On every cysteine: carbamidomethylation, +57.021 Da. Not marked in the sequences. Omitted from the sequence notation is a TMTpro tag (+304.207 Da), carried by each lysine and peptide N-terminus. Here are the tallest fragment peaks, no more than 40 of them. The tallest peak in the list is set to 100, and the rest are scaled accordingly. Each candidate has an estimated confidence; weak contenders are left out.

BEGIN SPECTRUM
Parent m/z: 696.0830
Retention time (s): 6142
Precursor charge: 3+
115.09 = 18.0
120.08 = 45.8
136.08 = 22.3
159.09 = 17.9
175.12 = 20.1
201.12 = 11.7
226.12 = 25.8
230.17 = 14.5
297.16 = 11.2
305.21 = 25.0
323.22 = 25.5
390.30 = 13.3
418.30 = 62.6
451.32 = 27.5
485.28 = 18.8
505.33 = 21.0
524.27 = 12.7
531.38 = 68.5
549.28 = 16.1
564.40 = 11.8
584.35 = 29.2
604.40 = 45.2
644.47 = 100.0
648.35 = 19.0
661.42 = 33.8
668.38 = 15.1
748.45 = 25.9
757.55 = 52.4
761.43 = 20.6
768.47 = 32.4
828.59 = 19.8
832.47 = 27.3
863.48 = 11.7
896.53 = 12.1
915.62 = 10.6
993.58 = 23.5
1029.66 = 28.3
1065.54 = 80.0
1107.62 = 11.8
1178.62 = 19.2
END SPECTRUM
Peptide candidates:
- LIILASGGPQALVNIM[Oxidation]R | 0.99
Theoretical neutral mass: 2085.2305 Da | Cleavages seen: 12 of 16 | Protein: Catenin beta-1 (CTNNB1, P35222) | Organism: Homo sapiens | Observed mass: 2085.227 Da | Residues the ladder does not order: P9-Q10, N14-M16
Identified fragments: y1 (175.12), internal PQ (226.12), internal PQA (297.16), tag ion (305.21), a1 (390.30), b1 (418.30), y4-CH4SO (485.28), b2 (531.38), y4 (549.28), y5-CH4SO (584.35), b3 (644.47), y5 (648.35), b4 (757.55), y6 (761.43), y7-CH4SO (768.47), b5 (828.59), y7 (832.47), y8-CH4SO (896.53), b6 (915.62), y9-CH4SO (993.58), b8 (1029.66), y11-CH4SO (1107.62)

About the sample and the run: This sample is of Homo sapiens origin. The digest was prepared with trypsin. How were the spectra acquired? On Orbitrap Exploris 480, using HCD.